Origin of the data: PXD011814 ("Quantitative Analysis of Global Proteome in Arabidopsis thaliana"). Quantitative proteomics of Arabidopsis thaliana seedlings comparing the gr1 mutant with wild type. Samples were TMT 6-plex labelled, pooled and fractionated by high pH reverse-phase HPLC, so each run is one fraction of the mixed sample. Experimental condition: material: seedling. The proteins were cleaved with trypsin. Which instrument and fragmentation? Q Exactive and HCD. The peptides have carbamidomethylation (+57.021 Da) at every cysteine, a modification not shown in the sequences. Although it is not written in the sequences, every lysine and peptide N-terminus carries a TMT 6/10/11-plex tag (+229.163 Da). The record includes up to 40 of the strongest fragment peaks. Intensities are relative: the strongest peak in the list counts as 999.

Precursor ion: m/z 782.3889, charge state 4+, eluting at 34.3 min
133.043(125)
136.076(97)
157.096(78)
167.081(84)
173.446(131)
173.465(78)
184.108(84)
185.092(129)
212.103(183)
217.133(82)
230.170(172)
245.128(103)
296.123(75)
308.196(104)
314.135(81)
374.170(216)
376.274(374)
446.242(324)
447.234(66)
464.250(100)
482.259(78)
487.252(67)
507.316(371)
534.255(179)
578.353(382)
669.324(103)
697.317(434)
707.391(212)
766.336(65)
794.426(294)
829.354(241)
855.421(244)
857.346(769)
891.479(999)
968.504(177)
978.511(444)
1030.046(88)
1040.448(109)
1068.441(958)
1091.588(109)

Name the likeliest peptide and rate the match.
GCSYCPNPPLSSPFELLSPSEAMK
Probability: 99%
Lower-ranked matches: none

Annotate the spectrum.
- y1, 376.27
- y2, 507.32
- y3, 578.35
- y4, 707.39
- y5, 794.43
- y6, 891.48
- y6++, 446.24
- y7, 978.51
- y8, 1091.59
- y17++, 1030.05
- b3, 534.26
- b4, 697.32
- b5, 857.35
- b7, 1068.44
- a4, 669.32
- a5, 829.35
- a7, 1040.45
- internal SP-CO, 157.10
- internal SP-H2O, 167.08
- internal PN-CO, 184.11
- internal SP, 185.09
- internal PN, 212.10
- internal PF-CO, 217.13
- internal PF, 245.13
- internal PSE-H2O, 296.12
- internal PPL, 308.20
- internal PSE, 314.14
- internal PFE, 374.17
- internal PPLSS, 482.26
- internal PFEL, 487.25
- immonium C(cam), 133.04
- immonium Y, 136.08
- tag ion, 230.17

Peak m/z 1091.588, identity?
What appears at m/z 1091.588 is y8, namely the last 8 residues (LSPSEAMK), charge 1+.

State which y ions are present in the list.
y1, y2, y3, y4, y5, y6, y7, y8 and y17.